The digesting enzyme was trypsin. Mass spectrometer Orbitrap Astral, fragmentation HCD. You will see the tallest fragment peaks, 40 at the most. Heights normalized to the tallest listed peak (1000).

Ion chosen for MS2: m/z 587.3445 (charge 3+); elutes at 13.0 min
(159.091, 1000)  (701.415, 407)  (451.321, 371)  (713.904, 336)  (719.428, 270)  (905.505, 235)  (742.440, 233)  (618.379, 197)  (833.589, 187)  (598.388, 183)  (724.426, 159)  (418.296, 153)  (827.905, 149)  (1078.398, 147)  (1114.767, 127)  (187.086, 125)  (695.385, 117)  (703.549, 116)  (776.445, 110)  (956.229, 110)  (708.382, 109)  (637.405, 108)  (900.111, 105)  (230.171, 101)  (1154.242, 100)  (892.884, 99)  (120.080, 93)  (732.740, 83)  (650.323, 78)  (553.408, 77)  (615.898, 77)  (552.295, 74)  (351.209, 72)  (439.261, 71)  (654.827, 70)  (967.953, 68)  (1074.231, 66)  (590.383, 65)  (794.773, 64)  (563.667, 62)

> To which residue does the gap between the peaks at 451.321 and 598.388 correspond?
The match is phenylalanine (F): gap 147.067, residue mass 147.068.

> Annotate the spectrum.
120.080 Imm-F; 159.091 Imm-W; 418.296 b1; 451.321 y1; 590.383 a3; 598.388 y2; 618.379 b3; 701.415 b4-H2O; 719.428 b4; 724.426 y4-H2O; 742.440 y4; 905.505 b5

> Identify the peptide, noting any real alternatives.
#1 (tmtpro)-IAETWLGSFK(tmtpro) (confidence 0.99)

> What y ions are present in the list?
y1, y2 and y4.

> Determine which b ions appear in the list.
b1, b3, b4 and b5.